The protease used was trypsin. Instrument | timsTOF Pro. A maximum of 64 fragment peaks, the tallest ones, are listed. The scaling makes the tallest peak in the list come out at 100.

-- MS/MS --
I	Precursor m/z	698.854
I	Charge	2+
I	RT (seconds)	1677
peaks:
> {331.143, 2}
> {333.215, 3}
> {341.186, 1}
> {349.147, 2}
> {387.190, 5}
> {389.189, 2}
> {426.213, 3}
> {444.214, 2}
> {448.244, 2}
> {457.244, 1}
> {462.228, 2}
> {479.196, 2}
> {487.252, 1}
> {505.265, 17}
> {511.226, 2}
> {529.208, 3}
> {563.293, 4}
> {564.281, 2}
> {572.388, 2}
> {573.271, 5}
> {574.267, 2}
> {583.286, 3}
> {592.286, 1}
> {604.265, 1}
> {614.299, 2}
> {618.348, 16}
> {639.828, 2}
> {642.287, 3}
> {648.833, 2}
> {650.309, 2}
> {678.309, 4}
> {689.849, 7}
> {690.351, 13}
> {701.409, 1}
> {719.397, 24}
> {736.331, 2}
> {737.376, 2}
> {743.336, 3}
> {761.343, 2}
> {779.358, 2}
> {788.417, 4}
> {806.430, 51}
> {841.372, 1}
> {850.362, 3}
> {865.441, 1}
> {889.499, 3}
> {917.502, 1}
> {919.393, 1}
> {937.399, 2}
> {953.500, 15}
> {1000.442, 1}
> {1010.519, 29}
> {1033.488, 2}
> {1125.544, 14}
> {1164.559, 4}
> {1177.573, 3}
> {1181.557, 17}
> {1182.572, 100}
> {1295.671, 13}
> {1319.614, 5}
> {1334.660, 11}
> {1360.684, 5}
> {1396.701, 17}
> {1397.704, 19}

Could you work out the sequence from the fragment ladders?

The precursor appears at m/z 698.854 with charge 2+; its neutral mass is 1395.693 Da.

y ladder as read from the C-terminus, with water plus a proton (19.018) as the base:
y? 333.215: +314.197 = unidentified residues
y? 448.244: +115.029 = D
y? 505.265: +57.021 = G
y? 618.348: +113.083 = L/I
y? 719.397: +101.049 = T
y? 806.430: +87.033 = S
y? 953.500: +147.070 = F
y? 1010.519: +57.019 = G
y? 1125.544: +115.025 = D
y? 1182.572: +57.028 = G
y? 1295.671: +113.099 = L/I
Subtracting the last y ion from MH+: 101.03 = T

b series | from N-terminus | start H+ (1.007):
b? 387.190: +386.183 = unidentified residues
b? 444.214: +57.024 = G
b? 678.309: +234.095 = a gap (could be A + Y, or F + S, or H + P, in either order)
b? 779.358: +101.049 = T

The steps fix TLGDGFSTLGD[314.197 Da], where a mass stands for residues that they leave open. Leu and Ile weigh the same, so both are written L.

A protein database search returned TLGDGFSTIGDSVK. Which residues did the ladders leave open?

The gap of 314.197 is SVK, calculated 314.195.
Total: 1395.688 Da calculated, 1395.693 Da from the precursor.

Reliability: confident
Peaks accounted for: 333.215 y3, 387.190 b4, 444.214 b5, 448.244 y4, 487.252 y5-H2O, 505.265 y5, 573.271 b6-H2O, 618.348 y6, 678.309 b7, 689.849 precursor-H2O^2+, 690.351 precursor-NH3^2+, 719.397 y7, 761.343 b8-H2O, 779.358 b8, 788.417 y8-H2O, 806.430 y8, 953.500 y9, 1010.519 y10, 1125.544 y11, 1164.559 y12-H2O, 1182.572 y12, 1295.671 y13, 1396.701 precursor, 1397.704 precursor isotope